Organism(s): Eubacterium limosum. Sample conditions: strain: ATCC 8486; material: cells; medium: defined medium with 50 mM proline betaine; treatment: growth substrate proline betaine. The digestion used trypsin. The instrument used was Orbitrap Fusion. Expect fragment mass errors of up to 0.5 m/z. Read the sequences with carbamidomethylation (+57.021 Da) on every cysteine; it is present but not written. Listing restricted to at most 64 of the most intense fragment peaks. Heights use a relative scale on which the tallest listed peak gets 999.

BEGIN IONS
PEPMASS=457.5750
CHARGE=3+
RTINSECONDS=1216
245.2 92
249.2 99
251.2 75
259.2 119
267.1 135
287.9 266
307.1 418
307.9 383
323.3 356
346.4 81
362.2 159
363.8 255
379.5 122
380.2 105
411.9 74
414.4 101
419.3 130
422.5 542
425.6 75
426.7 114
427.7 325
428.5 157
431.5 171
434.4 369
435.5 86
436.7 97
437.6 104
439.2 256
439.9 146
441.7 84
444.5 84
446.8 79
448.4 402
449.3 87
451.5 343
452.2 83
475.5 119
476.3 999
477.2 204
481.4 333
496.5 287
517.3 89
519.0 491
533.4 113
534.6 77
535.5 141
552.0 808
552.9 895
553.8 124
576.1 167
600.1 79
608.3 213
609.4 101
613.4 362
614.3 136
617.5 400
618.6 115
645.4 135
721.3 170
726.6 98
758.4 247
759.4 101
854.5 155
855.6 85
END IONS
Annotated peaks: 249.2 [b2-H2O]; 259.2 [b4^2]; 267.1 [b2]; 287.9 [b5^2]; 323.3 [b6^2]; 362.2 [b3-H2O]; 363.8 [y6^2]; 380.2 [b3]; 411.9 [y11^3]; 419.3 [y3]; 427.7 [y8^2]; 448.4 [b8^2]; 451.5 [precursor-H2O^3]; 476.3 [y4]; 477.2 [y4 iso1]; 496.5 [y9^2]; 517.3 [b4]; 533.4 [b10^2]; 552.9 [y10^2]; 613.4 [y5]; 614.3 [y5 iso1]; 617.5 [y11^2]; 645.4 [b6]; 726.6 [y6]; 758.4 [b7]; 759.4 [b7 iso1]; 854.5 [y8]; 855.6 [y8 iso1]
Top candidate: HELHGALHGLMR
How sure: very strong, 99%
PTMs: none | Calculated monoisotopic mass: 1369.7037 Da | Precursor mass error: -0.4 ppm | Explained intensity: 51% | Cleavages seen: 10 of 11 | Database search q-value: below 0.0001 | Measured neutral mass: 1369.703 Da | Residues whose order the peaks leave open: M11-R12